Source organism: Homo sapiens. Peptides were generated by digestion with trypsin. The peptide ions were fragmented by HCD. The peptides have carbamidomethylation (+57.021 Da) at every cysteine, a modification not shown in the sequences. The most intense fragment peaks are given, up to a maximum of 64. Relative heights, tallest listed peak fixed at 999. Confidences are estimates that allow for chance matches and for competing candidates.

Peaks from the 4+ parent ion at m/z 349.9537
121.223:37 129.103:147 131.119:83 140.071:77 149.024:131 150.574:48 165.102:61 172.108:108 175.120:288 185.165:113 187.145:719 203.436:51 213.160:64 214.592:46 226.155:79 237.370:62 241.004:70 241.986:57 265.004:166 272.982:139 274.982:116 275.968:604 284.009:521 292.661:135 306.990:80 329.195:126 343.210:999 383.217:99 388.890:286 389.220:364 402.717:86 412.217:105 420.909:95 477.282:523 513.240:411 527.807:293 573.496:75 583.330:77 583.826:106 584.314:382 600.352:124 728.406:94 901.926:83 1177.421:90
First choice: TLQTPKQKEPAR
How sure: very likely, 90%
Could also be: none
Molecular formula: C60H105N19O19
Mass error: +1.6 ppm
Explained intensity: 38%
Backbone bonds with an ion: 5 of 11
Protein match: Uncharacterized protein C19orf44 (C19orf44, Q9H6X5)
Protein's organism: Homo sapiens
Stretches of unproven order: T1-T4, P5-K6, K8-E9, P10-A11
Annotation: 175.120 [y1] | 343.210 [y3] | 172.108 [y3^2] | 600.352 [y5] | 728.406 [y6] | 477.282 [y8^2] | 527.807 [b9^2] | 583.330 [y5-17] | 187.145 [a2]